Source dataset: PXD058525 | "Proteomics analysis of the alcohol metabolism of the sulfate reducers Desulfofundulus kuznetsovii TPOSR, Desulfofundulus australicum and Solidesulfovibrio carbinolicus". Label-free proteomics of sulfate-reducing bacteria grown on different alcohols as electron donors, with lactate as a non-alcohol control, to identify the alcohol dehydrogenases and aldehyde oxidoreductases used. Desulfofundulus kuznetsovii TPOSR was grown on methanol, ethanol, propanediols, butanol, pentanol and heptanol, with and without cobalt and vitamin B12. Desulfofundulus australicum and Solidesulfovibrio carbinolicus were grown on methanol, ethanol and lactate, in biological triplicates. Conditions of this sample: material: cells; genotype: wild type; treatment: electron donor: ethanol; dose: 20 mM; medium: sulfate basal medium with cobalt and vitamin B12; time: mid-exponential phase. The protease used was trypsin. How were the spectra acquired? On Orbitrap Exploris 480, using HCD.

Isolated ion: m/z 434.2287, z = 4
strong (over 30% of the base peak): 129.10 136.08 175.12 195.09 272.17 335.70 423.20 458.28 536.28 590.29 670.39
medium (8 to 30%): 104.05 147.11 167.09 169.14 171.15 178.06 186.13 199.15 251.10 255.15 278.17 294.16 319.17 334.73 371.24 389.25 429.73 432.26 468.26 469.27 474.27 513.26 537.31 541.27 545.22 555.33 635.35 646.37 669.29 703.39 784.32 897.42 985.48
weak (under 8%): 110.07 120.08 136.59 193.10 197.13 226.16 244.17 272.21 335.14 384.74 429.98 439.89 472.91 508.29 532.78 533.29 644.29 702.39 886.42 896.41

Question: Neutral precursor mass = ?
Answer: 1732.886 Da, i.e. (m/z − 1.00728) × 4.

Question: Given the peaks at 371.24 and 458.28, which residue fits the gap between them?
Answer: A difference of 87.04 is observed; it matches serine (S), residue mass 87.03.

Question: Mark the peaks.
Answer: {"175.12": "y(1) +R", "272.17": "y(2) +P", "136.59": "y(2)++", "371.24": "y(3) +V", "186.13": "y(3)++", "458.28": "y(4) +S", "555.33": "y(5) +P", "278.17": "y(5)++", "195.09": "b(2) +GH", "294.16": "b(3) +V", "423.20": "b(4) +E", "536.28": "b(5) +L", "635.35": "b(6) +V", "532.78": "b(10)++", "590.29": "b(11)++ +D", "255.15": "y(2)-NH3", "896.41": "y(8)-H2O", "541.27": "y(10)-H2O++", "167.09": "a(2)", "508.29": "a(5)", "429.73": "precursor-H2O++++", "429.98": "precursor-NH3++++", "169.14": "int(VP-CO)", "197.13": "int(VP)", "110.07": "immonium H"}

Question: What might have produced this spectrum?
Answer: GHVELVGKEDDPSVPR
Match confidence: 99%
Close rivals: -
Another precursor seems to contribute: DYKDFDMGGKK/3 at m/z 435.21, with y(1) 147.11, y(4) 389.25, b(5) 669.29, b(6) 784.32, y(8) 897.42